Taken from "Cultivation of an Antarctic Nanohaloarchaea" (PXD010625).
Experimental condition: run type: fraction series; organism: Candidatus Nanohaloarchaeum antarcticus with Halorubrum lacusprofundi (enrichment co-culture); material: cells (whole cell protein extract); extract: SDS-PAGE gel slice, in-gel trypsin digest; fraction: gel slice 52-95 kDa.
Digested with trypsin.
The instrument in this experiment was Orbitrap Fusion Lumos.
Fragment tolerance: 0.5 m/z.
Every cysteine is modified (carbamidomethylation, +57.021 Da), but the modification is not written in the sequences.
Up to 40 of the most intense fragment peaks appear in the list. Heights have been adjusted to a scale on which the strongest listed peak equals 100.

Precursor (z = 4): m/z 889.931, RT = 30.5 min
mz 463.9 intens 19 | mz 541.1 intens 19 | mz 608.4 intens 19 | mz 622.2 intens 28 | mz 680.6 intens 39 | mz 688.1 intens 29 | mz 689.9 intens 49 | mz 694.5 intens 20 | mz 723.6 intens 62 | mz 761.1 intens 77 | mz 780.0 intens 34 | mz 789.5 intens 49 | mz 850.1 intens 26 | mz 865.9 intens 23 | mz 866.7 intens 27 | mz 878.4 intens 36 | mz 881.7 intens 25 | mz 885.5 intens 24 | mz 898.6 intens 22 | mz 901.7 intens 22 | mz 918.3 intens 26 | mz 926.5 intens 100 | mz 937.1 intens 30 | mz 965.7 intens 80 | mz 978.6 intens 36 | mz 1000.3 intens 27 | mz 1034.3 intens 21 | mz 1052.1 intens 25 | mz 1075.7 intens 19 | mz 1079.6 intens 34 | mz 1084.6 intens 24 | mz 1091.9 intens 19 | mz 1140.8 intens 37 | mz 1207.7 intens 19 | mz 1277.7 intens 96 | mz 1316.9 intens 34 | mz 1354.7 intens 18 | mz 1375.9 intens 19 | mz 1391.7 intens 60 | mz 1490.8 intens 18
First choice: RPYDSAVHPGYMAIGDAAGHVNPTTGGGIAGAAYGGK (prob. 99%)
Molecular formula: C155H234N46O49S
Explained intensity: 75%
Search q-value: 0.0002
Neutral mass: 3555.695 Da
Order not fixed by the main ion series: R1-V7, P9-G10, Y11-M12, G15-D16, P23-T24, G26-I29, A30-K37
Peaks accounted for: 694.5 y8; 978.6 y12; 1079.6 y13; 1277.7 y15; 1391.7 y16; 1490.8 y17; 878.4 y20(2+); 1000.3 y23(2+); 789.5 b7; 926.5 b8; 463.9 b8(2+); 541.1 b10(2+); 688.1 b12(2+); 723.6 b13(2+); 780.0 b14(2+); 865.9 b16(2+); 901.7 b17(2+); 937.1 b18(2+); 965.7 b19(2+); 1034.3 b20(2+); 689.9 b20(3+); 1140.8 b22(2+); 761.1 b22(3+); 898.6 a8 or b27(3+); 1375.9 b28(2+) or y30-18(2+); 885.5 precursor-18(4+)